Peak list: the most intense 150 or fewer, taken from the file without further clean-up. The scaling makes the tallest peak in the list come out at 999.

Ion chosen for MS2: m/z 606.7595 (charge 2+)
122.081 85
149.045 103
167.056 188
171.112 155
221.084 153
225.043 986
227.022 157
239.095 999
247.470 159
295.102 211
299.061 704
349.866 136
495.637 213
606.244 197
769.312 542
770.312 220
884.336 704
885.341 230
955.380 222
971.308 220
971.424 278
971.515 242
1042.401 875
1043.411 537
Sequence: VASADYDDNSR
How sure: fairly confident
PTMs: none
Molecular formula: C48H73N15O22
Calculated monoisotopic mass: 1211.5055 Da
Error: -0.8 ppm
Matched intensity: 41%
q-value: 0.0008
Taxon: Spironucleus salmonicida
Precursor neutral mass: 1211.504 Da
Order taken from the database: V1-A2, Y6-R11
Peak labels: b(2) = 171.112 | y(6) = 769.312 | y(6) iso1 = 770.312 | y(7) = 884.336 | y(7) iso1 = 885.341 | y(8) = 955.380 | y(9) = 1042.401 | y(9) iso1 = 1043.411

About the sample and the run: Sample organism: Spironucleus salmonicida. Sample conditions: extract: native anti-HA co-immunoprecipitation eluate. The peptides result from digestion with trypsin. Acquired on Orbitrap Fusion Lumos.